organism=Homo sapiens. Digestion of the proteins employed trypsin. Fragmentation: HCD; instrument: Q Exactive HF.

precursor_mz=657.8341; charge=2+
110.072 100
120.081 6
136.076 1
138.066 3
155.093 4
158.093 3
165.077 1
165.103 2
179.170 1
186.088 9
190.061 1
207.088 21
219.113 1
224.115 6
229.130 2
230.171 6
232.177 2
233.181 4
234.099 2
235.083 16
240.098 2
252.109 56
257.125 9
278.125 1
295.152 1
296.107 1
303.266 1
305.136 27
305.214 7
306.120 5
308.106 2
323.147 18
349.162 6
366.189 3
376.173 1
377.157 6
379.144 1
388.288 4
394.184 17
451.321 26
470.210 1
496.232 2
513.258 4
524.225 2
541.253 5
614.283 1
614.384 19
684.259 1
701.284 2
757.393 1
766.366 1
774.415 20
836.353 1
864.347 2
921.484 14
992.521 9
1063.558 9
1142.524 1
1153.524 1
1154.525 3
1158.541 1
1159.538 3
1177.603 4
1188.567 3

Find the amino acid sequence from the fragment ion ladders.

Precursor m/z 657.8341, charge 2+, neutral mass 1313.654 Da.

y series, read from the C-terminus, beginning at water plus a proton (19.018):
y1 451.321: +432.303 = K(+304.21)
y2 614.384: +163.063 = Y
y3 774.415: +160.031 = C(+57.02)
y4 921.484: +147.069 = F
y5 992.521: +71.037 = A
y6 1063.558: +71.037 = A
y7 1177.603: +114.045 = N
Difference between MH+ and the last y ion: 137.06 = H

b ions in order from the N-terminus, measured from a proton (1.007):
b2 252.109: +251.102 = a gap, perhaps H + N
b3 323.147: +71.038 = A
b4 394.184: +71.037 = A
b5 541.253: +147.069 = F
b6 701.284: +160.031 = C(+57.02)
b7 864.347: +163.063 = Y
Subtract the last b ion from the whole peptide (MH+, less water): 432.30 = K(+304.21)

The match is HNAAFC(cam)YK(tmtpro) (calculated mass 1313.651 Da).

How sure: 0.99
Ions assigned: imm. H 110.072, b2 252.109, b3-H2O 305.136, y1 451.321, y3 774.415, y2 614.384, b3 323.147, b4 394.184, b2-NH3 235.083, y4 921.484, y6 1063.558, int NA 186.088, y5 992.521, int NAA 257.125, cleaved tag 305.214, imm. F 120.081, b4-NH3 377.157, a2 224.115, b3-NH3 306.120, b5 541.253, a5 513.258, y7 1177.603, int NA-CO 158.093, a4 366.189, b6 701.284, b2-H2O 234.099, int FC(cam) 308.106, b5-NH3 524.225, b7 864.347, int AFC(cam) 379.144, b6-NH3 684.259, imm. Y 136.076, a7 836.353, y3-NH3 757.393, b4-H2O 376.173, int AF 219.113, a3 295.152